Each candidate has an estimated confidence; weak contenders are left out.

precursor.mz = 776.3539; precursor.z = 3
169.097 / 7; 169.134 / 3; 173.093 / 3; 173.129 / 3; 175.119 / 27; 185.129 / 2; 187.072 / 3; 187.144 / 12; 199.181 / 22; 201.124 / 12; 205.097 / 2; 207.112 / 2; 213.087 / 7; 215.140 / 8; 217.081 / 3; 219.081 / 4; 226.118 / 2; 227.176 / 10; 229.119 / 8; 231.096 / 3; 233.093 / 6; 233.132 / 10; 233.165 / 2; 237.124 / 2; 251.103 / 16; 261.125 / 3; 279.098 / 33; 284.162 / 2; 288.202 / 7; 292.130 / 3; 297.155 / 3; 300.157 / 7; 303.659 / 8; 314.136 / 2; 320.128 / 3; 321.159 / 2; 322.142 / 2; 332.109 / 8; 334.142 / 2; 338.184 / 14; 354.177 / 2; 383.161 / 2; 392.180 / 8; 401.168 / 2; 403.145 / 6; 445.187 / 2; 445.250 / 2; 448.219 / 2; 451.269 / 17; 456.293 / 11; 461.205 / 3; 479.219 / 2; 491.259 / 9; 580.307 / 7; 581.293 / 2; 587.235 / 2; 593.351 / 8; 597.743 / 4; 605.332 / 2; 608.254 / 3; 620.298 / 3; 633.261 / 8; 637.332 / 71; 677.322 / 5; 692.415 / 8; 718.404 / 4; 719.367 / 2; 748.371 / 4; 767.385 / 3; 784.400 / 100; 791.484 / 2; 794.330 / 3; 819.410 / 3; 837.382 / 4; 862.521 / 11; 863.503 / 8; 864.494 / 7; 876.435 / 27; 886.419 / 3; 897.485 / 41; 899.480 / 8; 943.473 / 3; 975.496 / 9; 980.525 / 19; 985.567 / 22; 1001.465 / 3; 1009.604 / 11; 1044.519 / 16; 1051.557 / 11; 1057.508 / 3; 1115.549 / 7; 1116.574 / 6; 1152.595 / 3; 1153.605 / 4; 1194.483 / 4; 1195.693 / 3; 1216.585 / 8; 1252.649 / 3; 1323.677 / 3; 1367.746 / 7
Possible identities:
- YDLSEDASTETAM[Oxidation]IFGELYR, confident
Precursor mass error: +3.8 ppm
Intensity explained: 60%
Bonds covered: 15 of 19
Order not shown by the fragments: Y1-D2, D6-A7, S8-E10
Fragment assignments: internal TA at 173.093; internal LS-CO at 173.129; y1 at 175.119; internal DA at 187.072; internal LS at 201.124; internal FG at 205.097; internal TE-H2O at 213.087; internal SE at 217.081; internal AM[Oxidation] at 219.081; internal DL at 229.119; internal TE at 231.096; internal M[Oxidation]I-CO at 233.132; a2 at 251.103; internal M[Oxidation]I at 261.125; b2 at 279.098; internal GEL at 300.157; internal TAM[Oxidation] at 320.128; y2-NH3 at 321.159; internal SED at 332.109; internal FGE at 334.142; y2 at 338.184; b3 at 392.180; internal SEDA at 403.145; y3 at 451.269; b4-H2O at 461.205; b4 at 479.219; y4 at 580.307; b5 at 608.254; y5-NH3 at 620.298; y5 at 637.332; y6-NH3 at 767.385; y6 at 784.400; b7 at 794.330; y7 at 897.485; y8-CH4SO at 980.525; y8 at 1044.519; y9-CH4SO at 1051.557; y9 at 1115.549; b11-H2O at 1194.483; y10 at 1216.585

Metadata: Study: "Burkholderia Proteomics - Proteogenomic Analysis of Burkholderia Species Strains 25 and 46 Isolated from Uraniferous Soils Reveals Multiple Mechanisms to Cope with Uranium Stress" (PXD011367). Sample source (organism): Burkholderia sp. H5.7(2011). Sample conditions: strain: SRS-46; genome: SAMN08567954; material: cells; treatment: untreated (no uranium); dose: 0 µM uranium; time: 1 day; medium: 4 M medium with 0.04% yeast extract. The digesting enzyme was trypsin. Source instrument: Q Exactive.